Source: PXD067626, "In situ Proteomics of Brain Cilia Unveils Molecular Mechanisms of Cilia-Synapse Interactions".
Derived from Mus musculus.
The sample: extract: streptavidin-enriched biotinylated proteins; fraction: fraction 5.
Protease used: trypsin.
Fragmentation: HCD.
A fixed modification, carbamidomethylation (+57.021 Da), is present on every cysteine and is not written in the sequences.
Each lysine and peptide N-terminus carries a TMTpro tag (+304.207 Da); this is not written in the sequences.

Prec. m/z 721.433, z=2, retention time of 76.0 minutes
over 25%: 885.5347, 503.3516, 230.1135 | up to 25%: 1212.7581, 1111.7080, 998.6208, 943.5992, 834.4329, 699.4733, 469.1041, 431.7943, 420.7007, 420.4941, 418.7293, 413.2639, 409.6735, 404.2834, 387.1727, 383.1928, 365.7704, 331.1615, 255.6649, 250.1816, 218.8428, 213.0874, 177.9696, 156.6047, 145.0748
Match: VVPVADIITPN (confidence 0.99)
Chemical formula: C60[13C]7H113N13[15N]2O19 | Matched intensity: 73% | Bond coverage: 7 of 10 | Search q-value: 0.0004 | From protein: Pyridoxal kinase (Pdxk, Q8K183) | Residues: 140-150 | Taxon: Mus musculus | Observed mass: 1440.851 Da
Peak identities: 230.1135 = y2, 331.1615 = y3, 404.2834 = b1, 503.3516 = b2, 699.4733 = b4, 885.5347 = b6, 998.6208 = b7, 1111.7080 = b8, 1212.7581 = b9, 213.0874 = y2-NH3, 383.1928 = int(PVAD)